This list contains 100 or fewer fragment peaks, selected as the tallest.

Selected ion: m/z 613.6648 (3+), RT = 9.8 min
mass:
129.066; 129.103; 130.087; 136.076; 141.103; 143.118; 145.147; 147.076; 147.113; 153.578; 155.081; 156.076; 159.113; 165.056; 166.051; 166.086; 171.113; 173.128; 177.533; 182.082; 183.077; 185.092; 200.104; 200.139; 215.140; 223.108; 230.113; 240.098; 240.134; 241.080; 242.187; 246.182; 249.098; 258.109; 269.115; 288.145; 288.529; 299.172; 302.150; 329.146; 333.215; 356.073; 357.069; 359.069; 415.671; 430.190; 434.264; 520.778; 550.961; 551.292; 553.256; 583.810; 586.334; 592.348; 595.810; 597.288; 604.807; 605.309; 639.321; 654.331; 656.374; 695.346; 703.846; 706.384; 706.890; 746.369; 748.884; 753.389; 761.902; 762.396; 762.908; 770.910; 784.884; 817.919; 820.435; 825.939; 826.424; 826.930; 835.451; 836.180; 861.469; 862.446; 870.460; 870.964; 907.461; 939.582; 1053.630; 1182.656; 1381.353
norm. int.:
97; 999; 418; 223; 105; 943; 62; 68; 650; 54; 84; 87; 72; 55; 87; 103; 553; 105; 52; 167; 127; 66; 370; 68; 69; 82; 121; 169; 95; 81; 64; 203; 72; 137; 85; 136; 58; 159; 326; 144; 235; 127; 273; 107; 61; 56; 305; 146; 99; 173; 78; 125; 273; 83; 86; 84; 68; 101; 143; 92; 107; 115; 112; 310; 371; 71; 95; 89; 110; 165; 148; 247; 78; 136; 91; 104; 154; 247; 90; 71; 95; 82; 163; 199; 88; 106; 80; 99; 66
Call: VAQETEQNHRVITSVK - 0.99
Modifications: none; Molecular formula: C77H131N25O27; Precursor mass error: +4.3 ppm; Matched intensity: 49%; Source protein: Uncharacterized protein (NITMOv2_4475, A0A0K2GIZ3); Position in protein: 125-140; Precursor neutral mass: 1837.973 Da; Termini: one end was not made by the enzyme; Residues the ladder does not order: T5-Q7, H9-R10, V11-I12
Annotation:
147.113	y1
246.182	y2
333.215	y3
434.264	y4
939.582	y8
1053.630	y9
706.384	y12^2+
770.910	y13^2+
870.460	y15^2+
171.113	b2
299.172	b3
597.288	b10^2+
129.103	y1-H2O
130.087	y1-NH3
761.902	y13-H2O^2+
762.396	y13-NH3^2+
825.939	y14-H2O^2+
826.424	y14-NH3^2+
143.118	a2
329.146	internal AQE
706.890	y12^2+ iso1
826.930	y14-NH3^2+ iso1
870.964	y15^2+ iso1

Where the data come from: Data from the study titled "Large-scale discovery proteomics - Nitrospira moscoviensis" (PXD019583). Source organism: Nitrospira moscoviensis. Conditions of this sample: strain: M-1; genome: NZ_CP011801.1; material: cells; medium: NOB mineral salts medium with nitrite; setting: membrane bioreactor, steady state; extract: membrane protein fraction (DDM solubilised). The peptides come from proteins digested with chymotrypsin. The instrument used was Q Exactive.